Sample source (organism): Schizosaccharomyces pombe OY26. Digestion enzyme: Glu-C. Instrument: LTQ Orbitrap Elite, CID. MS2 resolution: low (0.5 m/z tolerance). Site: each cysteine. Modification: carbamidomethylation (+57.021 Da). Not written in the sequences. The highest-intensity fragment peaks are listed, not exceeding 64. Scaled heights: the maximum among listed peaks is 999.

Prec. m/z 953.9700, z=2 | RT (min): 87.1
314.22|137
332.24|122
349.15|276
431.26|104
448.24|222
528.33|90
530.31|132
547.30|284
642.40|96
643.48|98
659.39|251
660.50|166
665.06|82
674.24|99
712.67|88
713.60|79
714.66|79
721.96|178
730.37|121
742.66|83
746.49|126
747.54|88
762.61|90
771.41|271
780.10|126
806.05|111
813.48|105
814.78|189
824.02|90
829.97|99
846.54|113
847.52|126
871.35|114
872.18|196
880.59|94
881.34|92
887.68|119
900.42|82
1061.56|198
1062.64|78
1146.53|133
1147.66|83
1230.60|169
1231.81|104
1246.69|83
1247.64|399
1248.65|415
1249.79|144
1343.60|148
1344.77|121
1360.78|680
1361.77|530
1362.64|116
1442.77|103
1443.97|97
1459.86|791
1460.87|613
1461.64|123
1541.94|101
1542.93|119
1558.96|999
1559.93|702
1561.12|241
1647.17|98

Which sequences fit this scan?
#1 TIKNAMSSNNWIVVSNE, probability 0.99

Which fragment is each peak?
332.24 y3-NH3
349.15 y3
431.26 y4-NH3
448.24 y4
528.33 b5
530.31 y5-NH3
547.30 y5
642.40 b6-NH3 or y6-H2O
643.48 y6-NH3
659.39 b6
746.49 b7
780.10 b14²⁺
846.54 y7
880.59 b16²⁺
1061.56 b10
1062.64 b10 iso1
1230.60 b11-NH3 or y11-H2O
1247.64 b11
1248.65 y11
1249.79 y11 iso1
1343.60 b12-NH3
1344.77 b12-NH3 iso1
1360.78 b12
1361.77 b12 iso1
1442.77 b13-NH3
1443.97 b13-NH3 iso1
1459.86 b13
1460.87 b13 iso1
1558.96 b14
1559.93 b14 iso1

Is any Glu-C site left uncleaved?
Zero missed sites.